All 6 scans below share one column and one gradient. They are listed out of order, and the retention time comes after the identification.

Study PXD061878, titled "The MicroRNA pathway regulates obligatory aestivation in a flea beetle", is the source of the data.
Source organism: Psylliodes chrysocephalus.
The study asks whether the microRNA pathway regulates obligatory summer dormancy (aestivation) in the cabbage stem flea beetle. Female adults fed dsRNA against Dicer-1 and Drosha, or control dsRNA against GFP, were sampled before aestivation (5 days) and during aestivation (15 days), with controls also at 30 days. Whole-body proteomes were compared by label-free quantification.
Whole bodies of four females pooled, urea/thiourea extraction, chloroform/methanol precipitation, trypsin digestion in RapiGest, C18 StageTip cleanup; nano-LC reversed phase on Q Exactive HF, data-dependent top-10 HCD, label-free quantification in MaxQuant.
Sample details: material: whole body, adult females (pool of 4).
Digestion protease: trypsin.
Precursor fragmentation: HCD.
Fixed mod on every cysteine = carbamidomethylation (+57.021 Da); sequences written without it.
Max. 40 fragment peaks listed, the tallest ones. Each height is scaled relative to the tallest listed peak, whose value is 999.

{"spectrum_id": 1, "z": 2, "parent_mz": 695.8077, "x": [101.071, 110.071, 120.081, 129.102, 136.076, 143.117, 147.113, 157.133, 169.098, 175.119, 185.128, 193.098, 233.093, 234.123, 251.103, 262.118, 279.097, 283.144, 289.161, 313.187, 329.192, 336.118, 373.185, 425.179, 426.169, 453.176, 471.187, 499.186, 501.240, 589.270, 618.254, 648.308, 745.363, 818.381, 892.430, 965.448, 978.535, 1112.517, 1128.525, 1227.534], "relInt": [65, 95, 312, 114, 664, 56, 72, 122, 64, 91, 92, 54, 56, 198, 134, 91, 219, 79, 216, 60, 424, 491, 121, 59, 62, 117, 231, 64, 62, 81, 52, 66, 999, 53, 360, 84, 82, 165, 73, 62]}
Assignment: YDGYFPFGDGPR, 0.99
Peak labels: 175.12 y(1), 329.19 y(3), 501.24 y(5), 648.31 y(6), 745.36 y(7), 373.19 y(7)^2, 892.43 y(8), 1112.52 y(10), 1227.53 y(11), 279.10 b(2), 336.12 b(3), 499.19 b(4), 251.10 a(2), 471.19 a(4), 120.08 F immonium, 136.08 Y immonium
Retention time: 54.7 min

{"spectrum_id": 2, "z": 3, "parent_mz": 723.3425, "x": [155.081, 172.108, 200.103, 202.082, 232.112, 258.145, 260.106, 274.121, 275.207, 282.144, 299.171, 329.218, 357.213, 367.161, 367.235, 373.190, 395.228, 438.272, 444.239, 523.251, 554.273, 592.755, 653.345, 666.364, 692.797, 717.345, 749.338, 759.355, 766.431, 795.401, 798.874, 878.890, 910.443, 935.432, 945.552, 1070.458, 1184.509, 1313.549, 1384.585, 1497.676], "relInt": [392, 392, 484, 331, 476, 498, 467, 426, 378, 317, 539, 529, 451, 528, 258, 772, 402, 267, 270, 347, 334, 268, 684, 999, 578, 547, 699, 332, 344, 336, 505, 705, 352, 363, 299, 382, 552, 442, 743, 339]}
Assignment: QAVLCVLAENCDEPMYKK, 0.99
Peak labels: 275.21 y(2), 438.27 y(3), 666.36 y(5), 795.40 y(6), 910.44 y(7), 1070.46 y(8), 1184.51 y(9), 592.76 y(9)^2, 1313.55 y(10), 1384.59 y(11), 692.80 y(11)^2, 1497.68 y(12), 749.34 y(12)^2, 798.87 y(13)^2, 878.89 y(14)^2, 935.43 y(15)^2, 200.10 b(2), 299.17 b(3), 282.14 b(3)-17, 395.23 b(4)-17, 554.27 b(5)-18, 653.35 b(6)-18, 766.43 b(7)-18, 172.11 a(2), 717.35 prec-18^3, 232.11 int(CV-28), 260.11 int(CV), 274.12 int(LC), 373.19 int(VLC)
Retention time: 41.5 min

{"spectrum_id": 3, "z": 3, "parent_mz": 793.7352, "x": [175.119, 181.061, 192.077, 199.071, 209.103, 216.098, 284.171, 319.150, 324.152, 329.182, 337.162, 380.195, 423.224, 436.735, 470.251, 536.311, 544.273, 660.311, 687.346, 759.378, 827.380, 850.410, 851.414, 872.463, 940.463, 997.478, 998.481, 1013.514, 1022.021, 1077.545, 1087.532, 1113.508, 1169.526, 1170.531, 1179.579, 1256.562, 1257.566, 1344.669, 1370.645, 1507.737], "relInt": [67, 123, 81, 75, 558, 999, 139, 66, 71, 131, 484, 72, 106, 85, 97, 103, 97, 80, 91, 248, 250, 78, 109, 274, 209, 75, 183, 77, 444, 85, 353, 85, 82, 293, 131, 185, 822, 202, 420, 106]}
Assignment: AHQPPEVLYSGIFINNEWHK, 0.99
Peak labels: 284.17 y(2), 470.25 y(3), 827.38 y(6), 940.46 y(7), 1087.53 y(8), 544.27 y(8)^2, 1344.67 y(11), 1507.74 y(12), 1022.02 y(17)^2, 209.10 b(2), 337.16 b(3), 660.31 b(6), 759.38 b(7), 380.20 b(7)^2, 872.46 b(8), 436.74 b(8)^2, 1179.58 b(11), 1013.51 y(17)-17^2, 1077.55 y(18)-17^2, 319.15 b(3)-18, 423.22 int(PPEV), 536.31 int(PPEVL)
Retention time: 50.1 min

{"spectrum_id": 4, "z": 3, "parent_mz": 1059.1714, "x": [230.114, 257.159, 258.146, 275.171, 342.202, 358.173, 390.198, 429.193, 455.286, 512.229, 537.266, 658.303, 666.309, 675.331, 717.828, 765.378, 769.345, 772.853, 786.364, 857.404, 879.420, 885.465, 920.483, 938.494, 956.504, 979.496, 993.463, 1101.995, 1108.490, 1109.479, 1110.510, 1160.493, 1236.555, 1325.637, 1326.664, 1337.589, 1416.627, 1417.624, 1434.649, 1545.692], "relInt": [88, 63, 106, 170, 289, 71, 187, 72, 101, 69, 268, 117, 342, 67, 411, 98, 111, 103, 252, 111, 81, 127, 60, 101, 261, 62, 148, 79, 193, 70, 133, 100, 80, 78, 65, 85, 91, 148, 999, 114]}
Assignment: LVELSTGGGAAPTTETQQPTQDNNVEFDQK, 0.99
Peak labels: 275.17 y(2), 390.20 y(3), 537.27 y(4), 666.31 y(5), 765.38 y(6), 879.42 y(7), 993.46 y(8), 1108.49 y(9), 1236.56 y(10), 1337.59 y(11), 1434.65 y(12), 717.83 y(12)^2, 1110.51 y(19)^2, 342.20 b(3), 455.29 b(4), 885.47 b(10), 956.50 b(11), 257.16 y(2)-18, 258.15 y(2)-17, 1416.63 y(12)-18, 1417.62 y(12)-17, 1545.69 y(13)-17, 772.85 y(13)-18^2, 1102.00 y(19)-17^2, 938.49 b(11)-18, 230.11 int(TQ), 358.17 int(TQQ), 658.30 int(PTTETQ)
Retention time: 45.1 min

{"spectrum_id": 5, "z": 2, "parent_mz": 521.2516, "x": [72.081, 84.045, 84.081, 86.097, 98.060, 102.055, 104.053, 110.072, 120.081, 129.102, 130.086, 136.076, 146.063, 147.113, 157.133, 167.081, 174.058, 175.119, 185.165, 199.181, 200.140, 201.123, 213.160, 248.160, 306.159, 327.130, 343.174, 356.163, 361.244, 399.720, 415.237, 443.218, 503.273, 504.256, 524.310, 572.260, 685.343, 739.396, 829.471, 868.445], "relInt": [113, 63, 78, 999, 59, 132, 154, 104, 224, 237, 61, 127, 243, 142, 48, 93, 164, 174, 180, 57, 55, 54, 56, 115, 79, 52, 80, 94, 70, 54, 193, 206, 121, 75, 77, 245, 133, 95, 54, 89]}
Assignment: [Acetyl]-MESQYLTK, 0.99
Peak labels: 147.11 y(1), 248.16 y(2), 361.24 y(3), 524.31 y(4), 739.40 y(6), 868.45 y(7), 174.06 b(1), 129.10 y(1)-18, 130.09 y(1)-17, 146.06 a(1), 84.05 E-18 immonium, 84.08 K-17 immonium, 86.10 L/I immonium, 102.06 E immonium, 104.05 M immonium, 136.08 Y immonium
Retention time: 41.1 min

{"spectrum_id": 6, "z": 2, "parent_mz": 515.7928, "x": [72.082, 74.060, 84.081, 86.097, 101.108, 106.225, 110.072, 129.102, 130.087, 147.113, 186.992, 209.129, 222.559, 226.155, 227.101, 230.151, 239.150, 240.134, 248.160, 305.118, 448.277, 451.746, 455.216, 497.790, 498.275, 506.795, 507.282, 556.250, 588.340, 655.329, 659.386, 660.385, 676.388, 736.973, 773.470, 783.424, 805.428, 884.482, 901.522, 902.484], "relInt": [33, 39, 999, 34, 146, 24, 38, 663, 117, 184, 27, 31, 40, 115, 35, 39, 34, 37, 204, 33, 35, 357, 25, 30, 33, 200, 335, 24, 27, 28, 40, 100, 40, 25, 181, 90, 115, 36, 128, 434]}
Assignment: KPEVETVTK, 0.99
Peak labels: 147.11 y(1), 248.16 y(2), 448.28 y(4), 676.39 y(6), 805.43 y(7), 902.48 y(8), 451.75 y(8)^2, 226.16 b(2), 783.42 b(7), 884.48 b(8), 129.10 y(1)-18, 130.09 y(1)-17, 230.15 y(2)-18, 209.13 b(2)-17, 101.11 a(1), 507.28 prec-17^2, 227.10 int(PE), 455.22 int(PEVE), 655.33 int(PEVETV), 72.08 V immonium, 74.06 T immonium, 84.08 K-17 immonium
Retention time: 14.5 min